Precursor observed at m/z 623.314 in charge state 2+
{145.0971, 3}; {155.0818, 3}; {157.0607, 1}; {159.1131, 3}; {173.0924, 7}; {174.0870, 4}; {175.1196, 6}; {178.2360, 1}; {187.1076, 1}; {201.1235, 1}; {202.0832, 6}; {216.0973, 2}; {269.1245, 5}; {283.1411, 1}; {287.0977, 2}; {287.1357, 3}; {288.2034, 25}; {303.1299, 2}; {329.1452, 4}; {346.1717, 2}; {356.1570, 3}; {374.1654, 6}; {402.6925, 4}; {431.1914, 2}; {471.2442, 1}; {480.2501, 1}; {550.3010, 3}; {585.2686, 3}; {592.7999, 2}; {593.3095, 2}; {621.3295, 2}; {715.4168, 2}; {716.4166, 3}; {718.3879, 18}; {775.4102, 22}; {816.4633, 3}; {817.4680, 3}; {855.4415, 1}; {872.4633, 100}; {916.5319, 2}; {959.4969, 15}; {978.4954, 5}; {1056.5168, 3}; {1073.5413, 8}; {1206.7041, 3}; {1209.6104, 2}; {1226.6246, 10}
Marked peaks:
ion	m/z
y8	872.4633
y2	288.2034
y7	775.4102
y6	718.3879
y9	959.4969
y10	1073.5413
b2	173.0924
b4	374.1654
y1	175.1196
internal NS	202.0832
b3-H2O	269.1245
internal NS-CO	174.0870
b2-H2O	155.0818
a2	145.0971
b4-H2O	356.1570
internal PGPAFD	585.2686
y4	550.3010
b3	287.1357
y10-NH3	1056.5168
internal TN	216.0973
internal PAFD	431.1914
internal TNS	303.1299
y5	621.3295
a4	346.1717
y9++	480.2501
y8-NH3	855.4415
y9-H2O++	471.2442
Leading candidate: ATNSPGPAFDIR
Posterior probability: 0.99
Formula: C54H84N16O18 | Intensity explained: 82% | Bonds covered: 9 of 11 | Source protein: GATOR complex protein NPRL2-like (LOC113504071, A0A7E5WMI3)

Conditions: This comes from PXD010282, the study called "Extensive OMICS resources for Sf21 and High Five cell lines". Organisms in this study: Spodoptera frugiperda and Trichoplusia ni. Recorded for this sample: strain: High Five; material: cells; extract: tryptic peptides, high pH reversed-phase prefractionated; method: MaxQuant Andromeda peak list, HCD FTMS. The protein sample was treated with trypsin for digestion. These are deconvoluted peaks, so an ion of higher charge, the precursor included, can appear at its 1+ m/z.